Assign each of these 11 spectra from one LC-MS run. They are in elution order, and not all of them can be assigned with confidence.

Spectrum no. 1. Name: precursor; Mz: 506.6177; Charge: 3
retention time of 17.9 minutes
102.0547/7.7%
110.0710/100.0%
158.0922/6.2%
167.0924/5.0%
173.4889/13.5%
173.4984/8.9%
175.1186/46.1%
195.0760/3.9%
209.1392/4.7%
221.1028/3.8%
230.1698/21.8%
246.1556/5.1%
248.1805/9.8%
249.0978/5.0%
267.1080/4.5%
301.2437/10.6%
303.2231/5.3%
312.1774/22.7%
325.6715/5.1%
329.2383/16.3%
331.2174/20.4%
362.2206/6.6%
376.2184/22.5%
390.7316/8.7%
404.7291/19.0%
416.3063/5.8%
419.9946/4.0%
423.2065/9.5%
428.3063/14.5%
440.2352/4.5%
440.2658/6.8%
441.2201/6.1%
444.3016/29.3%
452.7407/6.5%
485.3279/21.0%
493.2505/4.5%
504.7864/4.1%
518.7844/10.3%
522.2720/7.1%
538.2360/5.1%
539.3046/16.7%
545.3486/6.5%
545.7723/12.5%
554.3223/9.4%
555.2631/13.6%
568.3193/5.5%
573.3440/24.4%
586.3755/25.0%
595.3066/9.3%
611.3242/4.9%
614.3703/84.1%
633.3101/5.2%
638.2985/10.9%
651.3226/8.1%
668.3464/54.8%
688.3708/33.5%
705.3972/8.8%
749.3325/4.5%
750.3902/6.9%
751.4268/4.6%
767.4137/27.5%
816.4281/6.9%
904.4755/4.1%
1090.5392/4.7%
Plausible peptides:
1. [+229.1629]-VVGEHVEVH[+57.0215]AR (medium, 75%)
Precursor neutral mass: 1516.831 Da
Fragment matches:
imm(E): 102.05
imm(H): 110.07
y(1)-NH3: 158.09
y(1): 175.12
cleaved tag: 230.17
y(2): 246.16
int. EH-H2O: 249.10
int. EH: 267.11
a(1): 301.24
y(5)-H2O++: 325.67
b(1): 329.24
b(5)++: 376.22
y(3)-NH3: 423.21
b(2): 428.31
y(3): 440.24
y(7)++: 452.74
b(3): 485.33
y(4)-NH3: 522.27
y(4): 539.30
y(9)++: 545.77
a(4): 586.38
y(10)++: 595.31
b(4): 614.37
y(5)-NH3: 651.32
y(5): 668.35
y(6)-NH3: 750.39
b(5): 751.43
y(6): 767.41
y(7): 904.48
y(9): 1090.54

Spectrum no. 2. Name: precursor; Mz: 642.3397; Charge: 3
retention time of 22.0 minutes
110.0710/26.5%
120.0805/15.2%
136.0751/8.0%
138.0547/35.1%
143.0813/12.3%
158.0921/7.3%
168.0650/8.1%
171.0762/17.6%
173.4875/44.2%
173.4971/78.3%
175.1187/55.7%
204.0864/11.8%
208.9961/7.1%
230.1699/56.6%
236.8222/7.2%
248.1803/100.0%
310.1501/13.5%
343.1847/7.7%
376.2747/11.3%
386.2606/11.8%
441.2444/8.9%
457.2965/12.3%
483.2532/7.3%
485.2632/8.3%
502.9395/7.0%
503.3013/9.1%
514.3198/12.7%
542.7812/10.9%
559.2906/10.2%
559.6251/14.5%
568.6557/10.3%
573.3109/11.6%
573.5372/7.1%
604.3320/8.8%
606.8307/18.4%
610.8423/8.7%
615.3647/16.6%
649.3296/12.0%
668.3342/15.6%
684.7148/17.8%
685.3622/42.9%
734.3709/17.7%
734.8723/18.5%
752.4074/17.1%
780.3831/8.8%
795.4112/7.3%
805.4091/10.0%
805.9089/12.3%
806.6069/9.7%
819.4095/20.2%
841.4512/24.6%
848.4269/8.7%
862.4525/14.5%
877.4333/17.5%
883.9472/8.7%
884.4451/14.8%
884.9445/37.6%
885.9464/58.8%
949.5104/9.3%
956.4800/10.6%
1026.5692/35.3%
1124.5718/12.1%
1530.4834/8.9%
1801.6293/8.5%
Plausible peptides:
1. [+229.1629]-GVAGEP[+15.9949]GRDGVP[+15.9949]GGP[+15.9949]GLR (medium, 70%)
Precursor neutral mass: 1923.997 Da
Fragment matches:
y(1)-NH3: 158.09
y(1): 175.12
cleaved tag: 230.17
y(7)++: 343.18
b(2): 386.26
y(4)-NH3: 441.24
b(3): 457.30
b(8)++: 485.26
b(4): 514.32
b(9)++: 542.78
y(7)-NH3: 668.33
y(7): 685.36
b(14)++: 734.37
b(14)++ M+1: 734.87
b(7)-H2O: 795.41
b(16)++: 819.41
y(9): 841.45
y(10): 956.48

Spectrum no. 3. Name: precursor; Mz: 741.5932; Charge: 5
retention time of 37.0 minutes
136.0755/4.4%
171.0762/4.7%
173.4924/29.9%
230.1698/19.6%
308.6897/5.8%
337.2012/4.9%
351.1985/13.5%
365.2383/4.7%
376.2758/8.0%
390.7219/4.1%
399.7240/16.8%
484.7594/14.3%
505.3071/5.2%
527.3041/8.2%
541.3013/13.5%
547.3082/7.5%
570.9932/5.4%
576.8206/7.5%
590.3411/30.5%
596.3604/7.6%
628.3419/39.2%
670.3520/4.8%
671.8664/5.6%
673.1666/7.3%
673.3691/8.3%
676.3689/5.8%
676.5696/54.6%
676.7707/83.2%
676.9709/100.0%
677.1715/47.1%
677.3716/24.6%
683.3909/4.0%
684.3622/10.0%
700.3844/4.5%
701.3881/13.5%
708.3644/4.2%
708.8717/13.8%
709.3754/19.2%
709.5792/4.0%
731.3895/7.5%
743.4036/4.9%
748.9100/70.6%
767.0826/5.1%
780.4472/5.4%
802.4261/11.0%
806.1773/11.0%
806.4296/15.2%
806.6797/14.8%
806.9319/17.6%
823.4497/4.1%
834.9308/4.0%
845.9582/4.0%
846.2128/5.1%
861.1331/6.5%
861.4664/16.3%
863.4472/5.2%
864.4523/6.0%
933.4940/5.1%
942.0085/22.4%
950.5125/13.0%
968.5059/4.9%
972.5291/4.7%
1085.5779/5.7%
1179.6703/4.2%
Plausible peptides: not identified
Precursor neutral mass: 3702.930 Da

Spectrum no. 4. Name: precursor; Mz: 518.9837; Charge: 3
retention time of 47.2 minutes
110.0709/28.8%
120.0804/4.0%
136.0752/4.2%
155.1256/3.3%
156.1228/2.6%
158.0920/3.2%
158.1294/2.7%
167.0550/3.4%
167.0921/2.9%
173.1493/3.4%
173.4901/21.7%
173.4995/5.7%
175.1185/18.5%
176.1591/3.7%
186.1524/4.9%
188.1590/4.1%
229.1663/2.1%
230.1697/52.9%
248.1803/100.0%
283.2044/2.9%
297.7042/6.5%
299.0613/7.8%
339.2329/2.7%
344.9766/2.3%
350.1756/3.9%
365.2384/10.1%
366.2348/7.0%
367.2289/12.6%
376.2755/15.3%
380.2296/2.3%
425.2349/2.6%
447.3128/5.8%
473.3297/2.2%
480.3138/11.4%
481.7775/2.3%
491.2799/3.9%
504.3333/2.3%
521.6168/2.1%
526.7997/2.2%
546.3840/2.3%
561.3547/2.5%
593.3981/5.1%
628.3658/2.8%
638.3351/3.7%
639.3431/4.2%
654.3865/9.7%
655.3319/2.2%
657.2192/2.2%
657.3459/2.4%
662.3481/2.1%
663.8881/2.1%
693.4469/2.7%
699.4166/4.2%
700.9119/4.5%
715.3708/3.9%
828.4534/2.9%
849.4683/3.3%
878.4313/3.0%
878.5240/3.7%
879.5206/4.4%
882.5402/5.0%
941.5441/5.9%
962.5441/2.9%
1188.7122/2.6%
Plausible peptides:
1. [+229.1629]-HLLLGD[+57.0215]FPK[+229.1629] (low, 50%)
Precursor neutral mass: 1553.929 Da
Fragment matches:
imm(H): 110.07
imm(F): 120.08
cleaved tag: 230.17
a(1): 339.23
b(1): 367.23
y(1): 376.28
y(5)++: 425.23
y(2): 473.33
b(2): 480.31
y(6)++: 481.78
b(3): 593.40
y(5): 849.47
y(6): 962.54
y(8): 1188.71

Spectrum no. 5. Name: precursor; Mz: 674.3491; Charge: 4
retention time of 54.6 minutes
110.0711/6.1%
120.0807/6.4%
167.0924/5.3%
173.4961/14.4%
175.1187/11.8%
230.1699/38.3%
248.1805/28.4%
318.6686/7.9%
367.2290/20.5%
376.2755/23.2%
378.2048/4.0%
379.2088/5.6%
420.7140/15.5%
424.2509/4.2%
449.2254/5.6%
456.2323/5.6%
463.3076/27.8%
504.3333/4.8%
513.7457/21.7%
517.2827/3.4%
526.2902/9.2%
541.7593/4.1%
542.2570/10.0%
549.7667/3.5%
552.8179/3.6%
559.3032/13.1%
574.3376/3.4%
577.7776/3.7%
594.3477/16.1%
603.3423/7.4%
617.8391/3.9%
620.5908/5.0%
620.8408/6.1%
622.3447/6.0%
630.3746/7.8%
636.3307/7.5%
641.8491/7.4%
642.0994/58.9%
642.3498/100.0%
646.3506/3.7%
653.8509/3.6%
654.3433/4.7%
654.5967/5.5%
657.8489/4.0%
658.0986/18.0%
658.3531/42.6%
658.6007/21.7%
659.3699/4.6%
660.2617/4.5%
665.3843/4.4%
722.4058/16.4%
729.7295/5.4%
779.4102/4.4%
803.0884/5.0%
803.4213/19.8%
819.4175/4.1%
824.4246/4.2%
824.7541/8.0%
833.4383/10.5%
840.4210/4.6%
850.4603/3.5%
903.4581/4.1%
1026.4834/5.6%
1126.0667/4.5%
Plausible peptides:
1. [+229.1629]-HPGDFGADAQ[+0.9840]GAM[+15.9949]SK[+229.1629]ALELFR with an M+1 precursor (low, 40%)
Precursor neutral mass: 2693.367 Da (M+1 peak)
Fragment matches:
imm(H): 110.07
imm(F): 120.08
y(1): 175.12
cleaved tag: 230.17
b(4)++: 318.67
b(1): 367.23
b(6)++: 420.71
b(7)++: 456.23
b(8)++: 513.75
b(4): 636.33
p-CH4SO++++: 658.10
p-CH4SO++++ M+1: 658.35
p-CH4SO++++ M+2: 658.60
b(6): 840.42
b(8): 1026.48

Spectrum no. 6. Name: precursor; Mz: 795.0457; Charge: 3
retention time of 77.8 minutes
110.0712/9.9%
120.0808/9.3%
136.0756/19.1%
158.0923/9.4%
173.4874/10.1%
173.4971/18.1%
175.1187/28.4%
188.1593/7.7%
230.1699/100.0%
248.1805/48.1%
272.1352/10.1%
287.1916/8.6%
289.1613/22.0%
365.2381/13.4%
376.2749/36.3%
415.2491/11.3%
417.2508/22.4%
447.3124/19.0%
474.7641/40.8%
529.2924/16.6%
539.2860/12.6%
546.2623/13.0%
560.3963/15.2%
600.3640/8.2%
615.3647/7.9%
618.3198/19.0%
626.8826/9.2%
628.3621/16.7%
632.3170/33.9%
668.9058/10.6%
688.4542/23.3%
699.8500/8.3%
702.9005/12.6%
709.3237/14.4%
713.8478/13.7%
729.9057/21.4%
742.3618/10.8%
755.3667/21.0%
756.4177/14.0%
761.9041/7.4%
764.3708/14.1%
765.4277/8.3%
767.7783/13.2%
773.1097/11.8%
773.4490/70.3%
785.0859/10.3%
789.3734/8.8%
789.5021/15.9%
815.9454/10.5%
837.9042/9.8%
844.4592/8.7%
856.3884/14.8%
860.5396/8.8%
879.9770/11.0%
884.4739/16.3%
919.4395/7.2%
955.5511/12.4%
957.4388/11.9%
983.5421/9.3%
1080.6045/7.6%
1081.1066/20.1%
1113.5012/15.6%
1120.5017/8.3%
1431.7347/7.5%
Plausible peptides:
1. [+229.1629]-MK[+229.1629]DDEGEYTFYAGENR (high, 99%)
Precursor error: -2.1 ppm
Share of listed intensity explained: 41%
Backbone bonds with an ion: 10 of 15
Precursor neutral mass: 2382.115 Da
Cleavage: one end was not made by the enzyme
Fragment matches:
imm(F): 120.08
imm(Y): 136.08
y(1)-NH3: 158.09
y(1): 175.12
cleaved tag: 230.17
y(2)-NH3: 272.14
y(2): 289.16
b(3)++: 417.25
b(4)++: 474.76
b(5)++: 539.29
y(5): 546.26
b(7)++: 632.32
y(6): 709.32
b(8)++: 713.85
b(9)-H2O++: 755.37
b(9)++: 764.37
p-NH3+++: 789.37
b(10)++: 837.90
y(7): 856.39
b(11)++: 919.44
y(8): 957.44
y(9): 1120.50

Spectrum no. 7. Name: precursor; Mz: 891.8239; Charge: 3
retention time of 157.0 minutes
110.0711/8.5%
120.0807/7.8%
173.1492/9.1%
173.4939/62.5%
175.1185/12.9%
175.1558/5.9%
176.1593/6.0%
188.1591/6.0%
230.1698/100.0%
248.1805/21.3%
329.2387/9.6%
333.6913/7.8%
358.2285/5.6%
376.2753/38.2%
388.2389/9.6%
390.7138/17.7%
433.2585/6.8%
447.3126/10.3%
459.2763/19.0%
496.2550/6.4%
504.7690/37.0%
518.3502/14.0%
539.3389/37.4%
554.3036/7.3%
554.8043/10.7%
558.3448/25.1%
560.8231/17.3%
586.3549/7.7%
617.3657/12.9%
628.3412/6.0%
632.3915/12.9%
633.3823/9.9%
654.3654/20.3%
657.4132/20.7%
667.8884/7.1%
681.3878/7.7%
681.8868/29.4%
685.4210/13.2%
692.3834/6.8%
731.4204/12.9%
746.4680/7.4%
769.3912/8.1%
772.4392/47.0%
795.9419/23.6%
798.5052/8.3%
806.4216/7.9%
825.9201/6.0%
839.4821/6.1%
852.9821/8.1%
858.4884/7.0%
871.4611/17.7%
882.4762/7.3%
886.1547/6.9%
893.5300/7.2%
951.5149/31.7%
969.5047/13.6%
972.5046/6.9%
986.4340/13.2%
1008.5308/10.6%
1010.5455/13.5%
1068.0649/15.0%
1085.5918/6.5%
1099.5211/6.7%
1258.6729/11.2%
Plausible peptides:
1. [+229.1629]-GTAVVN[+0.9840]GEFK[+229.1629]ELSLDDYK[+229.1629] (high, 99%)
Precursor error: -0.7 ppm
Share of listed intensity explained: 44%
Backbone bonds with an ion: 12 of 17
Precursor neutral mass: 2672.450 Da
Fragment matches:
imm(F): 120.08
cleaved tag: 230.17
y(1): 376.28
b(2): 388.24
b(3): 459.28
y(2): 539.34
b(4): 558.34
y(3): 654.37
b(5): 657.41
y(4): 769.39
b(6): 772.44
b(12)++: 852.98
y(10)++: 858.49
y(5): 882.48
p-NH3+++: 886.15
y(12)++: 951.51
y(6): 969.50
b(15)++: 1010.55
b(16)++: 1068.06

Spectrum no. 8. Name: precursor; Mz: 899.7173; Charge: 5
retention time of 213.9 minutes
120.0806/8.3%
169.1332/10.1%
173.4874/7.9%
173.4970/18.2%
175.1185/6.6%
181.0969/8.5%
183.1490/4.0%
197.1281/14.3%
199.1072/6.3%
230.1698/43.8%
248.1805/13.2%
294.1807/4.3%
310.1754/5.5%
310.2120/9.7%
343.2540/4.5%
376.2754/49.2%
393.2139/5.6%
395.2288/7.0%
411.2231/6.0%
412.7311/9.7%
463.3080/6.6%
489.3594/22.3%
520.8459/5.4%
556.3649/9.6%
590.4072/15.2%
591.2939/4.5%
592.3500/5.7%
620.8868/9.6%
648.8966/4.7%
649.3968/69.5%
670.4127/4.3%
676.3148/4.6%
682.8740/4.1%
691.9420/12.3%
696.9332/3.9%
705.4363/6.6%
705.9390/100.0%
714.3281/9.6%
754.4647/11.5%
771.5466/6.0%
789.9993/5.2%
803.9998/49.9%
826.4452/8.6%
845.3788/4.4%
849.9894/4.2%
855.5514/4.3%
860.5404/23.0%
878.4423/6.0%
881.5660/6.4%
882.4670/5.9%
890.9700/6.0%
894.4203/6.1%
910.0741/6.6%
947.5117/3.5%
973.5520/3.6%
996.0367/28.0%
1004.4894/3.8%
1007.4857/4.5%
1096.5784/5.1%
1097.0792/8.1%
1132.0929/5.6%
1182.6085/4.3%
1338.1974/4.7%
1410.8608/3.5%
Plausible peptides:
1. [+229.1629]-IAK[+229.1629]PTAAEGLPVLVPTLTASNPLESSLK[+229.1629]EGNDESK[+229.1629] with an M+1 precursor (high, 99%)
Share of listed intensity explained: 71%
Backbone bonds with an ion: 24 of 34
Precursor neutral mass: 4493.550 Da (M+1 peak)
Fragment matches:
int. PV-CO: 169.13
int. PT-H2O: 181.10
int. PV: 197.13
int. PT: 199.11
cleaved tag: 230.17
int. LPV: 310.21
b(1): 343.25
y(1): 376.28
y(2): 463.31
b(6)++: 520.85
b(7)++: 556.36
y(3): 592.35
b(8)++: 620.89
b(9)++: 649.40
y(8)++: 682.87
b(10)-H2O++: 696.93
b(10)++: 705.94
b(11)++: 754.46
b(3): 771.55
b(12)++: 804.00
y(11)++: 826.45
b(13)++: 860.54
y(6): 878.44
y(12)++: 890.97
b(14)++: 910.07
y(13)++: 947.51
y(14)++: 996.04
y(7): 1007.49
y(16)++: 1096.58
y(16)++ M+1: 1097.08
y(17)++: 1132.09
y(18)++: 1182.61
y(21)++: 1338.20
b(10): 1410.86

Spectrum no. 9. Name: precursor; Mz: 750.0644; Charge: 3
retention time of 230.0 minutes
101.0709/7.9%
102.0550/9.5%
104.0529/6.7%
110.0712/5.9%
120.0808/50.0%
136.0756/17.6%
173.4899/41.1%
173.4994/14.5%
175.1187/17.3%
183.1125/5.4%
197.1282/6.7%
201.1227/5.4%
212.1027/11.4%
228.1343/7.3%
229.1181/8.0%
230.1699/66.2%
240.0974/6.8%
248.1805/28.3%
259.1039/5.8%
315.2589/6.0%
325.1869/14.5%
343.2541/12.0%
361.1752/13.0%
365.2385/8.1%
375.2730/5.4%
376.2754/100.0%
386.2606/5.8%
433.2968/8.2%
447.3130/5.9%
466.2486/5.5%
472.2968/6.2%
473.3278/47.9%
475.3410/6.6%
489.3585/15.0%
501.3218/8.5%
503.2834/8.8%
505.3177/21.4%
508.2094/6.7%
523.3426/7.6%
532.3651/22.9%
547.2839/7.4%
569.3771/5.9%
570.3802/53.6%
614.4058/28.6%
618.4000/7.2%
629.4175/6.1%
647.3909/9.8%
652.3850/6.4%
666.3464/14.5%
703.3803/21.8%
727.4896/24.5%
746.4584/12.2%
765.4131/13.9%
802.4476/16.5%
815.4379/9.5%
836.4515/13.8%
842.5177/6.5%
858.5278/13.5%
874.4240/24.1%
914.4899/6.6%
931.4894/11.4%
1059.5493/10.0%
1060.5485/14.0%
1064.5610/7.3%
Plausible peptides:
1. [+229.1629]-ASILIMLTDGEPTEGVTDR with an M+1 precursor (medium, 75%)
Precursor neutral mass: 2247.171 Da (M+1 peak)
Fragment matches:
imm(E): 102.06
imm(M): 104.05
y(1): 175.12
cleaved tag: 230.17
a(3): 473.33
b(3): 501.32
y(5): 547.28
b(4): 614.41
b(5): 727.49
b(6): 858.53
y(8): 874.42

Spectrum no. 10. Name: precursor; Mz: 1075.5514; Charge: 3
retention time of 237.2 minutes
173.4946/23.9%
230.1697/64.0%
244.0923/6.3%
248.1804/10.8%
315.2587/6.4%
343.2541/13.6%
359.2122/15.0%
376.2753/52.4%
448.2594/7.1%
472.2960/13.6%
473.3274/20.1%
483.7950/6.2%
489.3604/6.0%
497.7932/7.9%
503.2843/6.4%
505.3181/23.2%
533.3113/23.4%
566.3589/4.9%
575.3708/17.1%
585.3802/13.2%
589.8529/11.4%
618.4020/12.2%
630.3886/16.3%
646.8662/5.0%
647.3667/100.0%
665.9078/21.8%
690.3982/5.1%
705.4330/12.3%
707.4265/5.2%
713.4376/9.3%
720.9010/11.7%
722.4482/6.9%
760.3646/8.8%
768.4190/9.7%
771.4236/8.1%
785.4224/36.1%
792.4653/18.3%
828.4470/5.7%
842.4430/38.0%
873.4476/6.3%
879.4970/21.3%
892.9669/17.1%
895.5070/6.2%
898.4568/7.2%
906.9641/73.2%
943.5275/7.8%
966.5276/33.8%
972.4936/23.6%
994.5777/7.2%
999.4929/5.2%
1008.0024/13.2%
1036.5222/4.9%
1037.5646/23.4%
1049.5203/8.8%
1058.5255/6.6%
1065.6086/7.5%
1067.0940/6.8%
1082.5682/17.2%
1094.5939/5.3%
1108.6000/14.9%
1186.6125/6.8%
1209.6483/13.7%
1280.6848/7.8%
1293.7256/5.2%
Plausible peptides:
1. [+229.1629]-TLLIVSHDQGFLDDVC[+57.0215]TDIIHLDAQ[+0.9840]R (very low, 35%)
2. [+229.1629]-EVC[+57.0215]RPDSLDTSSLC[+57.0215]NHVK[+229.1629]YEK[+229.1629] (very low, 10%)
Precursor neutral mass: 3223.632 Da
Fragment matches for the leading candidate:
cleaved tag: 230.17
b(10)++: 647.37
b(11)++: 720.90
y(8): 966.53
b(10): 1293.73

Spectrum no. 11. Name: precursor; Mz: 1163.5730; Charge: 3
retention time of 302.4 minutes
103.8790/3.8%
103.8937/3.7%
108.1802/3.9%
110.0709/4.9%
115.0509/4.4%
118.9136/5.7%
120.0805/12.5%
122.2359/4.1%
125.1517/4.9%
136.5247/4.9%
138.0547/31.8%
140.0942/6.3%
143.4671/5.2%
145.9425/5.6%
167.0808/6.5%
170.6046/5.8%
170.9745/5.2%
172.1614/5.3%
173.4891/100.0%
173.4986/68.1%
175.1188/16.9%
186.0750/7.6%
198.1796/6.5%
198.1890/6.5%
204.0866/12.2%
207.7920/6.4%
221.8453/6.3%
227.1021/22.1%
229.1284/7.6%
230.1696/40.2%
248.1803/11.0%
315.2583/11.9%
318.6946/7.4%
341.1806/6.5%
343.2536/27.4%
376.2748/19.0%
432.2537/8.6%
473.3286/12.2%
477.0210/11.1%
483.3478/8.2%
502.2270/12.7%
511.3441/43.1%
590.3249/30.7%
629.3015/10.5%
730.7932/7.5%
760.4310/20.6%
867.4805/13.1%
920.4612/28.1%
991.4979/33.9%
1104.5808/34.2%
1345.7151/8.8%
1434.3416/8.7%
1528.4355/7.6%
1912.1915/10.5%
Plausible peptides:
1. [+229.1629]-LPAPGSN[+0.9840]GNLEDMDPEFQQLLAC[+57.0215]GLGTSVAR with an M+1 precursor (fairly high, 90%)
Share of listed intensity explained: 44%
Backbone bonds with an ion: 11 of 30
Precursor neutral mass: 3487.697 Da (M+1 peak)
Fragment matches:
imm(F): 120.08
y(1): 175.12
y(2)-NH3: 229.13
cleaved tag: 230.17
a(1): 315.26
b(1): 343.25
y(4): 432.25
a(3): 483.35
int. PEFQ: 502.23
b(3): 511.34
y(6): 590.32
y(8): 760.43
b(7): 867.48
y(9): 920.46
y(10): 991.50
y(11): 1104.58
y(13): 1345.72

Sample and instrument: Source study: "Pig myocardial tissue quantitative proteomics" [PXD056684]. Biological source: Sus scrofa domesticus. Experimental condition: strain: Large White; material: myocardial tissue. The peptides result from digestion with trypsin. The instrument was Orbitrap Fusion, and the fragmentation method was HCD.